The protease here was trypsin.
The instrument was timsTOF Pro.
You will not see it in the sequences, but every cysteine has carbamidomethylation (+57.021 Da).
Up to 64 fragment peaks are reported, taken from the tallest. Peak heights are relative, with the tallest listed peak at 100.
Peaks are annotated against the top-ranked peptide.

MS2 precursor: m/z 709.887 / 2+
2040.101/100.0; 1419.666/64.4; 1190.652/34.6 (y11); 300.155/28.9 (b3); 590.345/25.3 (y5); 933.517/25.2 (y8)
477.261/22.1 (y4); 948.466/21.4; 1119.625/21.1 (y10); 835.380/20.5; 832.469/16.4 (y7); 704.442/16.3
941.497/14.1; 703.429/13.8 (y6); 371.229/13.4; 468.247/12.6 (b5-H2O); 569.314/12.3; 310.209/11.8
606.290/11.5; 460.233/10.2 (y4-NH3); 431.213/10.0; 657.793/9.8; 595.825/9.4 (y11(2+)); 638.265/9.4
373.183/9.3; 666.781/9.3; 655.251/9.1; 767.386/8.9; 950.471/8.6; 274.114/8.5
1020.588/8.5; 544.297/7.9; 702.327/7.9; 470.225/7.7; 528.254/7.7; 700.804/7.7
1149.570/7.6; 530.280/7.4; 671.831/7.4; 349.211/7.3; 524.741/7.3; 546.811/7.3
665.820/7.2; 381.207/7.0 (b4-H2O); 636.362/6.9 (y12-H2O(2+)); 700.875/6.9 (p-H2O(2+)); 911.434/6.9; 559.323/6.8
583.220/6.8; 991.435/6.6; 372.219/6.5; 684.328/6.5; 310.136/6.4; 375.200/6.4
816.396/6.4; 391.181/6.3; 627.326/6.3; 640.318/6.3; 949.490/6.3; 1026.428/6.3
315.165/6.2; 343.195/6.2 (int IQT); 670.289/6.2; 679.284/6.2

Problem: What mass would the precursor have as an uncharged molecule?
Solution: (m/z − 1.00728) × 2 = 1417.759 Da.

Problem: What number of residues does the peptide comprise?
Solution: Length: 13 residues.

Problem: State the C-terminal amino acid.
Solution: Lysine, written K.

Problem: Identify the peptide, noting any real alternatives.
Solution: EVAVSTEIIQTTK (99%)

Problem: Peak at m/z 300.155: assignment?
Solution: The peak at m/z 300.155 comes from b3, that is, the first 3 residues (EVA), charge 1+.